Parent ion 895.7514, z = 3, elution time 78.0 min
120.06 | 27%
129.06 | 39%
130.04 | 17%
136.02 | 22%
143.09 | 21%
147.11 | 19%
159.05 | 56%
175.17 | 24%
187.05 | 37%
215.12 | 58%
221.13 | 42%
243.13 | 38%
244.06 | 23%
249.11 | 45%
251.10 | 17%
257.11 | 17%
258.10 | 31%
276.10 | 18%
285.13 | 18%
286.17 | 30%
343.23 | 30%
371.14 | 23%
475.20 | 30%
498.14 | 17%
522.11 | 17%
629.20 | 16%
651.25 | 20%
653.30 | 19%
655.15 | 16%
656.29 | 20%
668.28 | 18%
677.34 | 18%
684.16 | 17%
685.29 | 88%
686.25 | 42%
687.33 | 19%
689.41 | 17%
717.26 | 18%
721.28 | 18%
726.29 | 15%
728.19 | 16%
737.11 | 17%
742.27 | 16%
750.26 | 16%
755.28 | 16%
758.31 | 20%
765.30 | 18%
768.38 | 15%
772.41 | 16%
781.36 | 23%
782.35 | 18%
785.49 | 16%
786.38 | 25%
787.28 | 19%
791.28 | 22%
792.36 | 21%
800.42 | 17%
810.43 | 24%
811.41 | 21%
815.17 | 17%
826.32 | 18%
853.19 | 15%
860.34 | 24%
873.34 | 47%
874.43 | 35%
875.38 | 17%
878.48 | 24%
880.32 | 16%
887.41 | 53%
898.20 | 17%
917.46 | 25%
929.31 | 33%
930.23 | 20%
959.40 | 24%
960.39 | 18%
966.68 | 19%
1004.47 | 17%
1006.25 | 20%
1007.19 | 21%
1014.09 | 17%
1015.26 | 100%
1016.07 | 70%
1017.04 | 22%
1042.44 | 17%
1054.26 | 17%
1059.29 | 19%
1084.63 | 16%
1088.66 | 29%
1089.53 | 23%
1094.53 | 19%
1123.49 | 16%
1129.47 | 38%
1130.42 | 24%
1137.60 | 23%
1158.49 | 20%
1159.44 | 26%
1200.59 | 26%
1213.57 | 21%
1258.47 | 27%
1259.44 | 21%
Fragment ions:
- F immonium, 120.06
- W immonium, 159.05
- y1, 175.17
- a2, 215.12
- b2, 243.13
- a3 or y5++, 343.23
- b3, 371.14
- y3, 475.20
- y5-NH3, 668.28
- y5, 685.29
- y5 isotope, 686.25
- y6-H2O, 768.38
- b7-H2O, 781.36
- y6, 786.38
- y7, 873.34
- y14++, 887.41
- y8-NH3, 1042.44
- y8, 1059.29
- y18++, 1129.47
Proposed sequence: IEQGANWIHFADDEE(cam)STPIWNR
Est. probability: 0.15
Runners-up: IEQGANWIH(cam)FADDEESTPIWNR, 0.10
Same sequence; the site is what is uncertain.
Precursor neutral mass: 2684.232 Da

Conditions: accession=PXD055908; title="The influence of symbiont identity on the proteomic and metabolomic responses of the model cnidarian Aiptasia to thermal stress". The sample was prepared from Exaiptasia diaphana. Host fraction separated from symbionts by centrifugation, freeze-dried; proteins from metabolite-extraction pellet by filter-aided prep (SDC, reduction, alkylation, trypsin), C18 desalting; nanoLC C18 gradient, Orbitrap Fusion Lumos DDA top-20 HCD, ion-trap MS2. Experimental condition: material: host tissue fraction (symbionts removed). For digestion, trypsin was used. Acquisition details: instrument Orbitrap Fusion Lumos, fragmentation HCD. Fragment tolerance: 0.5 m/z.